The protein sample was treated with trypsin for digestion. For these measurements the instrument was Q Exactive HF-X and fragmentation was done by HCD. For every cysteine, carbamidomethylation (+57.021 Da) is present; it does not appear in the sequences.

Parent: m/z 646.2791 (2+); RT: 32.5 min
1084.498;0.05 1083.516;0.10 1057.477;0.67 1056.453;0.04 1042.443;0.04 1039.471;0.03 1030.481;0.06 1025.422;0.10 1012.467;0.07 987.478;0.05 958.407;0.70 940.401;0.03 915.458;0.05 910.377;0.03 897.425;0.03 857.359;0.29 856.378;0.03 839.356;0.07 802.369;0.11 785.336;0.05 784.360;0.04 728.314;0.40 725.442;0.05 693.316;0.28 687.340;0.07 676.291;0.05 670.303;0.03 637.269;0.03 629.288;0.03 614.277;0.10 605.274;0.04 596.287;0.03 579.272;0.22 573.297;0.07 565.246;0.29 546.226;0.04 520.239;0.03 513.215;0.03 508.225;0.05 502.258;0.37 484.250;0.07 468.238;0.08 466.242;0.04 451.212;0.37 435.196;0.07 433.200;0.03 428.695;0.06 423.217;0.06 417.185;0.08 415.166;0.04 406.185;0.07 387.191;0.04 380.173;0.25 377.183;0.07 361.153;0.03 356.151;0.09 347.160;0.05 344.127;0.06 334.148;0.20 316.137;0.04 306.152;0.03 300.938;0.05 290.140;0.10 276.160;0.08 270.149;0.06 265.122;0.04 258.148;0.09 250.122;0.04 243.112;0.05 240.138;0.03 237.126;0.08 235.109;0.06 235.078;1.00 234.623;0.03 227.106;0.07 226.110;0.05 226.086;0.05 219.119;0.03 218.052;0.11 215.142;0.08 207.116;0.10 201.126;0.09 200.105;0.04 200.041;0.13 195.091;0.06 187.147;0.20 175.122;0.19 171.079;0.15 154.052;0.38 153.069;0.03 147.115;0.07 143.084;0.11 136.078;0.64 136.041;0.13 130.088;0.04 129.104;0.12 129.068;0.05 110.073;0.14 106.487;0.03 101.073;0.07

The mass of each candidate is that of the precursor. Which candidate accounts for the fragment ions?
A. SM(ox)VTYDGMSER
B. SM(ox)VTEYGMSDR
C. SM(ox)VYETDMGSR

Candidate B.

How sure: very high, 99%
Assigned peaks: [(235.08, "b2"), (958.41, "y8"), (1057.48, "y9"), (136.08, "imm. Y"), (728.31, "y6"), (857.36, "y7"), (565.25, "y5"), (334.15, "b3"), (175.12, "y1"), (171.08, "b2-64"), (614.28, "parent-64^2"), (201.13, "internal VT"), (356.15, "y6-17^2"), (417.19, "b4-18"), (435.20, "b4"), (377.18, "y3"), (270.15, "b3-64"), (508.23, "y4"), (546.23, "b5-18"), (316.14, "b3-18"), (637.27, "parent-18^2"), (1039.47, "y9-18"), (940.40, "y8-18"), (520.24, "y9-18^2"), (306.15, "a3")]